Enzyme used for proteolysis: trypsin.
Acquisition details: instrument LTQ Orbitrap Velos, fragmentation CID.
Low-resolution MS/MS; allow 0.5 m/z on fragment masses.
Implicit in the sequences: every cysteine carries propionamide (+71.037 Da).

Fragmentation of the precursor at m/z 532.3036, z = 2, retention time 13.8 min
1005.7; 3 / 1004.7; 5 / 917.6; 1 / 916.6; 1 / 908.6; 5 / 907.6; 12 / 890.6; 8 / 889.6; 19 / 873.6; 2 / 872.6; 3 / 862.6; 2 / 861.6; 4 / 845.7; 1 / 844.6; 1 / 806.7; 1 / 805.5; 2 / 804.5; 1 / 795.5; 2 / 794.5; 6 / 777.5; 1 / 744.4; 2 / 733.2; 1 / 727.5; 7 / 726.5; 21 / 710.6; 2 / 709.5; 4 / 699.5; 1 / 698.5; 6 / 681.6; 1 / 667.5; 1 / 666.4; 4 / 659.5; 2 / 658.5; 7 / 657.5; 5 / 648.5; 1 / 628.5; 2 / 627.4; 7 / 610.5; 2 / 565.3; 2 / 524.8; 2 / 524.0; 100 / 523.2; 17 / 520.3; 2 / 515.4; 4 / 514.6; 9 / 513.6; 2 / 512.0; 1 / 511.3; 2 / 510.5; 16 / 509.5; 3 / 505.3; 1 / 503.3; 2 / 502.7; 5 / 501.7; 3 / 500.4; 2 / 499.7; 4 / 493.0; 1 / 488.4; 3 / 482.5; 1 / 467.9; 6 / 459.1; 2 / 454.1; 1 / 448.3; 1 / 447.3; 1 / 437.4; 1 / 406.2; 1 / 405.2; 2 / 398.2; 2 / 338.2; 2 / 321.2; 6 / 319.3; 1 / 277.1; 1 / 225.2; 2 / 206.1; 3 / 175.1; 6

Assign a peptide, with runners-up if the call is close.
RLQTQVYR
Assignment confidence: 99%
Alternatives: none in contention

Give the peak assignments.
- 726.5: b6
- 889.6: b7
- 523.2: prec-H2O 2+
- 907.6: y7
- 627.4: b5
- 727.5: b6 M+1
- 794.5: y6
- 698.5: a6
- 321.2: y2-NH3
- 175.1: y1
- 908.6: y7 M+1
- 666.4: y5
- 861.6: a7
- 709.5: b6-NH3
- 872.6: b7-NH3
- 628.5: b5 M+1
- 795.5: y6 M+1
- 398.2: b3
- 873.6: b7-NH3 M+1
- 710.6: b6-NH3 M+1
- 667.5: y5 M+1

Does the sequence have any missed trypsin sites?
1 (after R1).

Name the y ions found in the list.
y1, y5, y6 and y7.

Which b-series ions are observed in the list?
b3, b5, b6 and b7.

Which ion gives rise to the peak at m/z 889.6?
m/z 889.6 represents b7, namely the first 7 residues (RLQTQVY), charge 1+.